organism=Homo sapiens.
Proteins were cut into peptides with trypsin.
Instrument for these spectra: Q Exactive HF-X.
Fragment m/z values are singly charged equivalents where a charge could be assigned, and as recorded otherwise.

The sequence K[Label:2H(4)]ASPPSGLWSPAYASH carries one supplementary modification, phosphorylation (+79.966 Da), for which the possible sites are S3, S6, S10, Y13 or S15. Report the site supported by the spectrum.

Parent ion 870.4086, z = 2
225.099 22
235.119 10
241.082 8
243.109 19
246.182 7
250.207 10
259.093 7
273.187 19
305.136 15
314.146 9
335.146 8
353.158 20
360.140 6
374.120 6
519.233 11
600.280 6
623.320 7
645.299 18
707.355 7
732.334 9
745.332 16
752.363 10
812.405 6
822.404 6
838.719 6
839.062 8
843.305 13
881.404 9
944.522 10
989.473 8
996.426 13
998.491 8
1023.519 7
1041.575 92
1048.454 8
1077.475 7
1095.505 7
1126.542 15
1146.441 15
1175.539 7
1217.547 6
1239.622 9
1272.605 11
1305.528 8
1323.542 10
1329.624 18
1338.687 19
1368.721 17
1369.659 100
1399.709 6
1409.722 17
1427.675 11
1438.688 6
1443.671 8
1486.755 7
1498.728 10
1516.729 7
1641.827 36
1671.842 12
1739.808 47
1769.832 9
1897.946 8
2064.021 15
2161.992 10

The site turns out to be S3: K[Label:2H(4)]AS[Phospho]PPSGLWSPAYASH. The signal assigned to y_12 at 1272.605 and y_13 at 1369.659 is compatible with S3 and not with S6. Checked against y_7 at 732.334, y_12 at 1272.605 and y_13 at 1369.659: S3 fits, no fit for S10. The assignment to S3 agrees with y_6 at 645.299, y_12 at 1272.605 and y_13 at 1369.659, while the assignment to Y13 does not.

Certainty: very high
Peak annotations: {"y_2-H2O": 225.099, "y_2": 243.109, "b_3-H3PO4": 273.187, "y_3": 314.146, "b_3-H2O": 353.158, "y_6": 645.299, "y_7": 732.334, "b_8": 822.404, "b_10": 1095.505, "y_11": 1175.539, "y_12": 1272.605, "y_13": 1369.659, "b_14-H3PO4": 1399.709, "y_14-H3PO4": 1438.688, "b_15-H3PO4": 1486.755, "precursor": 1739.808}